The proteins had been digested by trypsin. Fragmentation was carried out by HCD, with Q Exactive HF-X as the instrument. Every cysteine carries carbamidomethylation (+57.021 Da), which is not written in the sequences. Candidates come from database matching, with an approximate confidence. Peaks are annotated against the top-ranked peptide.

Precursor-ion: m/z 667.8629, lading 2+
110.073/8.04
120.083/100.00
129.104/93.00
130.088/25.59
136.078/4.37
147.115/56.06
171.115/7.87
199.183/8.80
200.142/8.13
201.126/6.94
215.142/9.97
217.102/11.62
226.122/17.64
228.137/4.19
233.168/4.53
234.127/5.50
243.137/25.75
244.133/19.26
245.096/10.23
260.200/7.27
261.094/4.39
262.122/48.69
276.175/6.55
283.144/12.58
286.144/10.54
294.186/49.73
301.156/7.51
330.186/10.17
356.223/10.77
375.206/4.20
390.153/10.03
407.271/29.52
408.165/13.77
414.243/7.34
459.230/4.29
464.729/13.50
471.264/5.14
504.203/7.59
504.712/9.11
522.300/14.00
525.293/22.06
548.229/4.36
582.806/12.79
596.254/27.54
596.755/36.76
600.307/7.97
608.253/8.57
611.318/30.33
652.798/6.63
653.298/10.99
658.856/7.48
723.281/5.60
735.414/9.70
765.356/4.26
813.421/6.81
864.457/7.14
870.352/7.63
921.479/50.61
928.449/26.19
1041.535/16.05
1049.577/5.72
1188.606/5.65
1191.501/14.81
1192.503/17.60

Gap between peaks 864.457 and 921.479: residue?
The difference is 57.022, which corresponds to glycine (G), residue mass 57.021.

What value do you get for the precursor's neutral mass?
1333.711 Da, from (m/z − 1.00728) × 2.

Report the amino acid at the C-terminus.
K = lysine.

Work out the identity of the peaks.
ion	m/z
y1 +K	147.115
y2 +F	294.186
y3 +L	407.271
y4 +D	522.300
y6 +NV	735.414
y7 +E	864.457
y8 +G	921.479
y9 +K	1049.577
y9++	525.293
y10++ +D	582.806
y11++ +G	611.318
b2 +LG	171.115
b3 +D	286.144
b4 +K	414.243
b5 +G	471.264
b6 +E	600.307
b8 +NV	813.421
b9 +D	928.449
b9++	464.729
b10 +L	1041.535
b11 +F	1188.606
y1-H2O	129.104
y1-NH3	130.088
y2-H2O	276.175
parent-H2O++	658.856
int. DK	244.133
int. GDK	301.156
imm(F)	120.083

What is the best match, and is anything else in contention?
LGDKGENVDLFK (confidence 99%)

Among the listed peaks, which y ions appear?
y1, y2, y3, y4, y6, y7, y8, y9, y10 and y11.

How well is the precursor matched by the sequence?
The expected m/z is 667.8512, making the error +17.6 ppm.